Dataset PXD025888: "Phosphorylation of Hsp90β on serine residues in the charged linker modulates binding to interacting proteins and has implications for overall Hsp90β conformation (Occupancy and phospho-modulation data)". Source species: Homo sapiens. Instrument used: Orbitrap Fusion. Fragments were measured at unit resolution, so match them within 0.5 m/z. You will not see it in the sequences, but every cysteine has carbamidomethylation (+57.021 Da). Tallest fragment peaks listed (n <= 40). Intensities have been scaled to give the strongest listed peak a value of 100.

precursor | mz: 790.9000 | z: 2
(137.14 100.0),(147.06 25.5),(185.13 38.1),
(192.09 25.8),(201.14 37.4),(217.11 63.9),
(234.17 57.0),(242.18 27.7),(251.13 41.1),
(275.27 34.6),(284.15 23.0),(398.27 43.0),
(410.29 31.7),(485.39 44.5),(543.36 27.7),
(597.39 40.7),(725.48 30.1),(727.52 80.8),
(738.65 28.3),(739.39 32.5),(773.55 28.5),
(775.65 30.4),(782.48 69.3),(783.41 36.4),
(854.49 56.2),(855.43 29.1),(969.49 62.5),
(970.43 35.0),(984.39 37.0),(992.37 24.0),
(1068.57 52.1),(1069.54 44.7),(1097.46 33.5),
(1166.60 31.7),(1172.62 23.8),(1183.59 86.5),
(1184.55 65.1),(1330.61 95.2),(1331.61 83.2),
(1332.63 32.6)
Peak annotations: y1 185.13, y4 597.39, y6 783.41, y7 854.49, y8 969.49, y8²⁺ 485.39, y9 1068.57, y10 1183.59, y11 1330.61, b2 251.13, b3 398.27, b9 984.39, b2-NH3 234.17, y7 iso1 855.43, y8 iso1 970.43, y9 iso1 1069.54, y10 iso1 1184.55, y11 iso1 1331.61
Peptide matches:
* NK(+8.01)FDVDAADEK(+8.01)FR(+10.01) (0.99)
Mods: a heavy SILAC label on K2, a heavy SILAC label on K11 and a heavy SILAC label on R13; Molecular formula: C50[13C]18H103N11[15N]8O23; Calculated monoisotopic mass: 1579.7841 Da; Precursor error: +0.9 ppm; Protein match: 5'-3' exoribonuclease 2 (XRN2, Q9H0D6); Protein positions: 523-535; Taxon: Homo sapiens; Observed mass: 1579.785 Da